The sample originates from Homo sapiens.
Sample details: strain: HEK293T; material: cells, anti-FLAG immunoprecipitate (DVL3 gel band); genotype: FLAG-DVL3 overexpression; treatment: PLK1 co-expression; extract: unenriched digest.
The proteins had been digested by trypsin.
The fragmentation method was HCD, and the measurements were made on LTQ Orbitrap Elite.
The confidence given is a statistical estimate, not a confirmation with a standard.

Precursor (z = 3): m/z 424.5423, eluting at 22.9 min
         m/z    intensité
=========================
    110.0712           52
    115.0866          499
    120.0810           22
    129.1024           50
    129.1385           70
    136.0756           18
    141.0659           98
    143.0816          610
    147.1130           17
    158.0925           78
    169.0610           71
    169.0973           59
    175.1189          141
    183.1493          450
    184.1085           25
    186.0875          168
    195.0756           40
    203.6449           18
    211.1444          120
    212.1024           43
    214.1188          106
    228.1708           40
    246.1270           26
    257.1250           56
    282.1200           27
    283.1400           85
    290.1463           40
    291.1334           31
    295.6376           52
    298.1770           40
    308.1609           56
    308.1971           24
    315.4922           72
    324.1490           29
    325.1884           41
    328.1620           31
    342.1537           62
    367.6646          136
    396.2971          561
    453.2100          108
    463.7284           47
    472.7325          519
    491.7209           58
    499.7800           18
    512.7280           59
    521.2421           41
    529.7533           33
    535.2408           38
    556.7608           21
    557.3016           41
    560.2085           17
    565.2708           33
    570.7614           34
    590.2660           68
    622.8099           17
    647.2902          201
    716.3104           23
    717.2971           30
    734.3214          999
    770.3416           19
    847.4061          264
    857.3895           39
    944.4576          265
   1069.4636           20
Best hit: AAANPISGHYDR (prob. 99%)
PTMs: none; Calculated monoisotopic mass: 1270.6054 Da; Intensity explained: 77%; Bonds covered: 10 of 11; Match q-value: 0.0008; Protein match: DNA replication licensing factor MCM6 (MCM6, Q14566); Organism: Homo sapiens; Specificity: one end was not made by the enzyme; Residues whose order the peaks leave open: none
Peak identities: 110.0712 is H immonium | 115.0866 is a2 | 136.0756 is Y immonium | 143.0816 is b2 | 158.0925 is y1-NH3 | 175.1189 is y1 | 183.1493 is int(PI-CO) | 184.1085 is int(NP-CO) | 186.0875 is int(AN) | 211.1444 is int(PI) | 212.1024 is int(NP) | 214.1188 is b3 | 257.1250 is int(AAN) | 282.1200 is int(SGH) | 283.1400 is int(ANP) | 290.1463 is y2 | 295.6376 is y4++ | 298.1770 is int(PIS) | 324.1490 is y5++ | 325.1884 is int(NPI) | 328.1620 is b4 | 367.6646 is y6++ | 453.2100 is y3 | 463.7284 is y8-H2O++ | 472.7325 is y8++ | 521.2421 is y9-NH3++ | 529.7533 is y9++ | 556.7608 is y10-NH3++ | 565.2708 is y10++ | 590.2660 is y4 | 647.2902 is y5 | 716.3104 is y6-H2O | 717.2971 is y6-NH3 | 734.3214 is y6 | 847.4061 is y7 | 944.4576 is y8